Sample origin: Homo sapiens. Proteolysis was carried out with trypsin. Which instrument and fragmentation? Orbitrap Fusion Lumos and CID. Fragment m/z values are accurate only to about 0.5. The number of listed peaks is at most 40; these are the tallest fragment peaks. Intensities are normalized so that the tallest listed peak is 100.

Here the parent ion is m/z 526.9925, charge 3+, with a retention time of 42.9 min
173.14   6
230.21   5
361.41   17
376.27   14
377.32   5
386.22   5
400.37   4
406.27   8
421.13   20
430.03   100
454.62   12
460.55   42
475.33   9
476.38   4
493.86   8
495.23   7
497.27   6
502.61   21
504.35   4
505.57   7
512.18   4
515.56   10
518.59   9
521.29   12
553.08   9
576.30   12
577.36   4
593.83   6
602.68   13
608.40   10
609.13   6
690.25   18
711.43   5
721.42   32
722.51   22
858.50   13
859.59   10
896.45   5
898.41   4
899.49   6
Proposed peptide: SIYK[TMT6plex]PGQTVK[TMT6plex]
Reliability: 0.99
Formula: C67[13C]8H125N15[15N]2O19
Precursor error: +0.6 ppm
Cleavages seen: 6 of 9
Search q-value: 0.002
Observed mass: 1577.956 Da
Order taken from the database: S1-I2, P5-Q7
Annotation: 173.14: a2; 361.41: b4++; 376.27: y1; 377.32: y1 13C; 430.03: y6++; 460.55: y8+++; 475.33: y2; 502.61: b7++; 521.29: parent-H2O+++; 553.08: b8++; 576.30: y3; 577.36: y3 13C; 602.68: b9++; 608.40: y7++; 690.25: y8++; 721.42: b4; 858.50: y6